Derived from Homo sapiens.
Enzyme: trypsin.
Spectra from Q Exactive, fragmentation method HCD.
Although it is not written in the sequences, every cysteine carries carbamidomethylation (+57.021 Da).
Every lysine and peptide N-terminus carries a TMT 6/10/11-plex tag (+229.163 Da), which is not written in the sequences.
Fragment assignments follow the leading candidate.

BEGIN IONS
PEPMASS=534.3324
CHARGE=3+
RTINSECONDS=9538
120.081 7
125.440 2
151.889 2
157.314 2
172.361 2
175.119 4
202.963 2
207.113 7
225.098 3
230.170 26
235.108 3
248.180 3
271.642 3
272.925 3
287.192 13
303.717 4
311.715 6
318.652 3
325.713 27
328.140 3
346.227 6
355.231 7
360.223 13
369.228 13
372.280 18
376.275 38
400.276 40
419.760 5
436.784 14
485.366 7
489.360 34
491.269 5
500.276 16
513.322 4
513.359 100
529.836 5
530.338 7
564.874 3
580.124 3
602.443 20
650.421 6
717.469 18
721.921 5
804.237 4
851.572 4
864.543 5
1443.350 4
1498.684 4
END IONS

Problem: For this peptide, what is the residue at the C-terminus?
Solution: Lysine (K).

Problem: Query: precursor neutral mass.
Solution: Neutral mass = 3 × (m/z − 1.00728) = 1599.975 Da.

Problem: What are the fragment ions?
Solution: 120.08 immonium F, 207.11 internal SF-CO, 225.10 internal HS, 230.17 intact tag, 235.11 internal SF, 287.19 b_1, 325.71 b_4^2+, 360.22 b_5-H2O^2+, 369.23 b_5^2+, 372.28 a_2, 376.28 y_1, 400.28 b_2, 485.37 a_3, 489.36 y_2, 491.27 b_7-H2O^2+, 500.28 b_7^2+, 513.36 b_3, 602.44 y_3, 650.42 b_4, 717.47 y_4, 864.54 y_5

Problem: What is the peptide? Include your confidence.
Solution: GLLHSFDLLK
Probability: 0.99
Next best: none in contention

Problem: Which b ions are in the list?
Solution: b1, b2, b3, b4, b5 and b7.

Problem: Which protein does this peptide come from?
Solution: Eukaryotic translation initiation factor 2A (EIF2A, Q9BY44), residues 68 to 77.